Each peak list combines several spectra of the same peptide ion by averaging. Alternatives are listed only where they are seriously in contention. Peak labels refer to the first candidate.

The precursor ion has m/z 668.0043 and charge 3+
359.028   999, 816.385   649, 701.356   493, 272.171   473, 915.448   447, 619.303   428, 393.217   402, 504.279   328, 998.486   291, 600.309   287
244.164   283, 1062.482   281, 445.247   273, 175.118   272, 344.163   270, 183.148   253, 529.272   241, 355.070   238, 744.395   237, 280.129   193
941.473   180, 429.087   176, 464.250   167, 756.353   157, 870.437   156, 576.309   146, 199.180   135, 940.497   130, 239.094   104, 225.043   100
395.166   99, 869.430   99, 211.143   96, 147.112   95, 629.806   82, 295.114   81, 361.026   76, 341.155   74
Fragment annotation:
mz,ion
175.118,y1 +R
272.171,y2 +P
529.272,y4 +QE
600.309,y5 +A
701.356,y6 +T
816.385,y7 +D
915.448,y8 +V
1062.482,y9 +M[Oxidation]
629.806,y11 2+ +PV
445.247,b4
744.395,b7 +IGE
998.486,y9-CH4SO
199.180,a2
344.163,int PVM[Oxidation]
Best hit: LLM[Oxidation]AIGEPVM[Oxidation]VDTAQEPR - 99%
PTMs: oxidation on M3 and oxidation on M10
Protein match: Serine/threonine kinase YeaG (yeaG, P0ACY3)
Residues: 42-59
Residues the ladder does not order: L1-A4, I5-E7, P8-V9, Q15-E16

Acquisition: The material is from Escherichia coli. Dissociation method: HCD.